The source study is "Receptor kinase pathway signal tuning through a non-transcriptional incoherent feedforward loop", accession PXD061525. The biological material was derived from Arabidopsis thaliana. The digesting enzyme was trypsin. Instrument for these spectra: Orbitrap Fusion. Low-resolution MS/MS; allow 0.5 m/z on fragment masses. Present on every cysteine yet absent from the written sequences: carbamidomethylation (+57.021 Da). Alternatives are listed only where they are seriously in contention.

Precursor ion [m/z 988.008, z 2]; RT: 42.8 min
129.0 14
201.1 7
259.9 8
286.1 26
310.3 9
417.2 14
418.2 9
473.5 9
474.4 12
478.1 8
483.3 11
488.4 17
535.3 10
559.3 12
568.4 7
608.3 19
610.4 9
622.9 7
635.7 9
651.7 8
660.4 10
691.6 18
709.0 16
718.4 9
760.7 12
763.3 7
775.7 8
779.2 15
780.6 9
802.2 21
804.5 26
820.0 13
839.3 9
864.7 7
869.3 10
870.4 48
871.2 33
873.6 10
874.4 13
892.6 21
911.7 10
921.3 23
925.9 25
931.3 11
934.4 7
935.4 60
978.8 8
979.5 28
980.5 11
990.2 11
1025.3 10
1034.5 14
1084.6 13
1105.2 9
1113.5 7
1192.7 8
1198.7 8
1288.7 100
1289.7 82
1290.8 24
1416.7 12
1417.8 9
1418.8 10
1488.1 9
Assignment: DLGMAAKPLVSEEVDSSVK
Confidence in the match: 0.99
Modifications: none | Formula: C84H143N21O31S | Monoisotopic mass: 1973.9980 Da | Backbone bonds with an ion: 8 of 18 | Precursor neutral mass: 1974.001 Da | Residues the ladder does not order: D1-G3, P8-S11, E13-V14, D15-K19
Peak annotations: 535.3: y5, 763.3: y7, 892.6: y8, 1288.7: y12, 1416.7: y13, 709.0: y13++, 286.1: b3, 417.2: b4, 488.4: b5, 559.3: b6, 129.0: y1-H2O, 201.1: a2, 874.4: y8-H2O or y17++, 1289.7: y12 13C, 1417.8: y13 13C